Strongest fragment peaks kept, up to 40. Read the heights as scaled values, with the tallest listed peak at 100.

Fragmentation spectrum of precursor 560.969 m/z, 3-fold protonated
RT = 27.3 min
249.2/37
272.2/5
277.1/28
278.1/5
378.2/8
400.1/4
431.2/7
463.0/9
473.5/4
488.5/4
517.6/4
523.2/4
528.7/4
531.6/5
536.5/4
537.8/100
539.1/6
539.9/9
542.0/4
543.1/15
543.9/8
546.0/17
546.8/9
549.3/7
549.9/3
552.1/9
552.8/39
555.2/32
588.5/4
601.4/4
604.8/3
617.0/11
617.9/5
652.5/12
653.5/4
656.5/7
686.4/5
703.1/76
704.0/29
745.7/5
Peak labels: 588.5 [y11++], 617.0 [y12++ +G], 652.5 [y13++ +A], 703.1 [y14++ +T], 277.1 [b2 +YL], 378.2 [b3 +T], 431.2 [b4-H2O], 601.4 [b6-H2O], 552.1 [b11-H2O++], 249.2 [a2], 555.2 [p-H2O+++]
Suggested sequence: YLTAGIGVHHAGM(ox)LPK
Probability correct: 90%
Mods: oxidation on M13; Backbone bonds with an ion: 4 of 15

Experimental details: The sample analysed here came from Cutibacterium granulosum DSM 20700. Proteins were subjected to digestion with trypsin. The instrument in this experiment was Orbitrap Fusion Lumos; ions were fragmented by CID. Fragments were measured at unit resolution, so match them within 0.5 m/z.